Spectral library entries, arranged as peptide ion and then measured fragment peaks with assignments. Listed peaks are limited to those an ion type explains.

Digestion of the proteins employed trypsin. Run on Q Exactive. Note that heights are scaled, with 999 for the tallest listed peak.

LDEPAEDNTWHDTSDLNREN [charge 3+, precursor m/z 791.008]
141.102	203	internal PA-CO
159.092	135	imm W
169.097	235	internal PA
201.123	553	a2
229.118	999	b2
245.077	276	y2-NH3
253.093	104	internal HD
298.139	141	internal EPA
358.161	125	b3
413.167	199	internal DEPA
532.247	114	y4
600.766	161	y10 2+
645.331	371	y5
760.359	100	y6
847.390	172	y7
914.879	93	y15-NH3 2+
931.411	160	y8-NH3
948.438	379	y8
958.902	106	y16 2+
998.922	119	y17-NH3 2+
1007.430	146	y17 2+
1046.435	175	y9-NH3
1063.465	422	y9
1183.496	166	y10-NH3
1200.524	387	y10
1386.606	101	y11
Probability: 99%

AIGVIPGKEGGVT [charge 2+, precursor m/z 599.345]
120.066	52	y1
129.102	586	internal GV-CO
157.097	60	internal GV
157.133	793	a2
171.113	51	internal IG
185.128	574	b2
186.122	126	internal GK
242.150	850	b3
270.181	268	internal IGV
283.176	423	internal PGK
313.223	635	a4
315.168	61	y4-H2O
341.218	519	b4
343.161	85	internal EGGV
372.698	90	y8 2+
396.261	47	internal IPGK
412.219	265	internal PGKE
469.239	91	internal PGKEG
526.261	165	internal PGKEGG
590.315	105	y6
647.335	105	y7
726.375	88	y8-H2O
744.388	999	y8
857.473	164	y9
Probability: 99%